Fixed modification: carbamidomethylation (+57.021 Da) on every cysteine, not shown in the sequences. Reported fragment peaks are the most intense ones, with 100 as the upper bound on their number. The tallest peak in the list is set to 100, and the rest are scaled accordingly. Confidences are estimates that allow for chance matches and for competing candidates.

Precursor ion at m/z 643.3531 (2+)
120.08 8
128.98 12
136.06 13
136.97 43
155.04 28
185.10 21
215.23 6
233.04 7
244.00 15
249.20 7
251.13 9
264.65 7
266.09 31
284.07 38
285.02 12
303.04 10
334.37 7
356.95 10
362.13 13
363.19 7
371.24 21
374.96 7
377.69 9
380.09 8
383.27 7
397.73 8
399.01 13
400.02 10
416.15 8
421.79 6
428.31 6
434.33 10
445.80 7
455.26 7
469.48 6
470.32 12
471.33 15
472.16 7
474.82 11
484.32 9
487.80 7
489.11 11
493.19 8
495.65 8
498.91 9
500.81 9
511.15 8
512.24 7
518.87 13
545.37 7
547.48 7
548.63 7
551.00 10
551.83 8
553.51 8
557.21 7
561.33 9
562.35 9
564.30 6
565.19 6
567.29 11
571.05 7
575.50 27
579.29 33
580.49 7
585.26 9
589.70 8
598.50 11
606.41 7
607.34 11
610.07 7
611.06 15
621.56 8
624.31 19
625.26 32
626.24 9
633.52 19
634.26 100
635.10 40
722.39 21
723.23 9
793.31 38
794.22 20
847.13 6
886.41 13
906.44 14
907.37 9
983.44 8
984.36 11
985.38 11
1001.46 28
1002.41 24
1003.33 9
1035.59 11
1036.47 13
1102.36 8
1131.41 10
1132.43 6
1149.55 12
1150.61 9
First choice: K[Label:13C(6)15N(2)]NEIAHTIGER[Label:13C(6)15N(4)]
Match probability: 0.99
Monoisotopic mass: 1284.6905 Da
Precursor mass error: +0.9 ppm
Protein match: Serine/threonine-protein kinase SCH9 (SCH9, P11792)
Location: 451-461
Measured neutral mass: 1284.692 Da
Order taken from the database: G9-E10
Peaks accounted for: {"y_1": 185.10, "b_2-H2O": 233.04, "b_2": 251.13, "b_3-H2O": 362.13, "y_3": 371.24, "b_3": 380.09, "y_4": 484.32, "b_4": 493.19, "b_5": 564.30, "y_5-H2O": 567.29, "y_10 2+": 575.50, "y_5": 585.26, "precursor-H2O 2+": 634.26, "y_6": 722.39, "y_6 isotope": 723.23, "y_7": 793.31, "y_7 isotope": 794.22, "y_8": 906.44, "y_8 isotope": 907.37, "y_9": 1035.59, "y_10": 1149.55, "y_10 isotope": 1150.61}

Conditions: The sample comes from Saccharomyces cerevisiae. Experimental condition: material: chromatin fraction. The digest was prepared with trypsin. Instrument: Orbitrap Fusion, HCD. Fragment masses are of low resolution, good to about 0.5 m/z.